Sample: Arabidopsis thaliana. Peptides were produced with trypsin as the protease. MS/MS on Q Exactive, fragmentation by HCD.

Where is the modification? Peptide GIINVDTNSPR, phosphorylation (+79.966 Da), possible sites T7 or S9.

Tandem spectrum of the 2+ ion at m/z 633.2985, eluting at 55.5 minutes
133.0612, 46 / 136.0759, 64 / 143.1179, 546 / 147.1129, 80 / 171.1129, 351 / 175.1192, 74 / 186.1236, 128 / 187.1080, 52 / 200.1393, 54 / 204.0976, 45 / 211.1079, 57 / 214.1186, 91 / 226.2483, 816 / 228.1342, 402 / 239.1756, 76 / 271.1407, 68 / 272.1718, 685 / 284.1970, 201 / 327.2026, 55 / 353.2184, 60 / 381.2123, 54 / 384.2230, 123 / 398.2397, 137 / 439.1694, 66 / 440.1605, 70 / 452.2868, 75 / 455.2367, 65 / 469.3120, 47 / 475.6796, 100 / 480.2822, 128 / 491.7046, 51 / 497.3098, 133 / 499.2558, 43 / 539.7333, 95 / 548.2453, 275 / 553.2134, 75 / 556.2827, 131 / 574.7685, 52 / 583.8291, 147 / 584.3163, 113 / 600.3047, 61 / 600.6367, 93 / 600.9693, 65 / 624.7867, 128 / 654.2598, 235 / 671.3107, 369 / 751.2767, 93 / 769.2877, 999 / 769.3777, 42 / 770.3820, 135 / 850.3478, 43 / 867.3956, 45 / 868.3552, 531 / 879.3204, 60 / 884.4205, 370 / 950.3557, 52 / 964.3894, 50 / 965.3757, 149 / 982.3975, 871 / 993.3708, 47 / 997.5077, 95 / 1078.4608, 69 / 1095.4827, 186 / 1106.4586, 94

Localization to S9 is in line with y3 at 439.1694 and y4 at 553.2134; localization to T7 is not. Assigned site S9: GIINVDTNS[+79.9663]PR.

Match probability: 0.99
Peak identities: 175.1192 = y1 +R, 272.1718 = y2 +P, 439.1694 = y3 +S[+79.9663], 553.2134 = y4 +N, 654.2598 = y5 +T, 769.2877 = y6 +D, 868.3552 = y7 +V, 982.3975 = y8 +N, 491.7046 = y8^2+, 1095.4827 = y9 +I, 548.2453 = y9^2+, 171.1129 = b2 +GI, 284.1970 = b3 +I, 398.2397 = b4 +N, 497.3098 = b5 +V, 455.2367 = y4-98, 556.2827 = y5-98, 671.3107 = y6-98, 751.2767 = y6-18, 770.3820 = y7-98, 850.3478 = y7-18, 884.4205 = y8-98, 964.3894 = y8-18, 965.3757 = y8-17, 997.5077 = y9-98, 1078.4608 = y9-17, 499.2558 = y9-98^2+, 539.7333 = y9-17^2+, 381.2123 = b4-17, 480.2822 = b5-17, 143.1179 = a2, 469.3120 = a5, 624.7867 = prec-17^2+, 186.1236 = int. NV-28, 200.1393 = int. IN-28, 214.1186 = int. NV, 228.1342 = int. IN, 327.2026 = int. INV